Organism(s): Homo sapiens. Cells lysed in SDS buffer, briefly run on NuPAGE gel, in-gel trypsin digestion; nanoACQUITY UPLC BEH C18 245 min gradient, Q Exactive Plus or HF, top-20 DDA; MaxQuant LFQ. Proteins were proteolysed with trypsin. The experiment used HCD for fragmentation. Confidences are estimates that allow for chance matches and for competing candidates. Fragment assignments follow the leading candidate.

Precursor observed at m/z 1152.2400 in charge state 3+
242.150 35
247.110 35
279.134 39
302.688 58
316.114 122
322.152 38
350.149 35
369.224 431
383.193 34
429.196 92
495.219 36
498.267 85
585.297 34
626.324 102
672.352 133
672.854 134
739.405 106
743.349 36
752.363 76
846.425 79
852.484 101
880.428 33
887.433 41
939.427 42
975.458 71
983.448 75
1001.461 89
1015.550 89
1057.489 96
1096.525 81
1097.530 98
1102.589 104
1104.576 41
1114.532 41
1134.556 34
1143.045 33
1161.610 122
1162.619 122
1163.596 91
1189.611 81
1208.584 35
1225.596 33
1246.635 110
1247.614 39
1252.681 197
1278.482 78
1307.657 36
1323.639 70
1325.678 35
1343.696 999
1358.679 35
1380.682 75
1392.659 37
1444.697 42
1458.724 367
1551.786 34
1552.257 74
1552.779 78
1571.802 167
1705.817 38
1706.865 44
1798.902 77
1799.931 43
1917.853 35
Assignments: 369.224 [y_3 +PPR], 498.267 [y_4 +E], 626.324 [y_5 +Q], 739.405 [y_6 +L], 852.484 [y_7 +L], 1015.550 [y_8 +Y], 1102.589 [y_9 +S], 1189.611 [y_10 +S], 1246.635 [y_11 +G], 1343.696 [y_12 +P], 672.352 [y_12++], 1458.724 [y_13 +D], 1571.802 [y_14 +L], 1799.931 [y_16 +N[Deamidated]L], 316.114 [b_3 +EDA], 429.196 [b_4 +I], 1001.461 [b_9], 1114.532 [b_10 +I], 1325.678 [y_12-H2O], 983.448 [b_9-H2O], 1096.525 [b_10-H2O], 242.150 [internal IQ], 383.193 [internal LDPG], 672.854 [y_12++ M+1], 1097.530 [b_10-H2O M+1]
Candidate peptides:
1) EDAITQQNTIQNEAVN[Deamidated]LLDPGSSYLLQEPPR - 0.35
2) EDAITQQNTIQNEAVNLLDPGSSYLLQEPPR picked at isotope +1 - 0.35
3) EDAITQQNTIQN[Deamidated]EAVNLLDPGSSYLLQEPPR - 0.15
4) EDAITQQNTIQ[Deamidated]NEAVNLLDPGSSYLLQEPPR - 0.10
From protein: PRKC apoptosis WT1 regulator protein (PAWR, Q96IZ0) | Protein positions: 190-220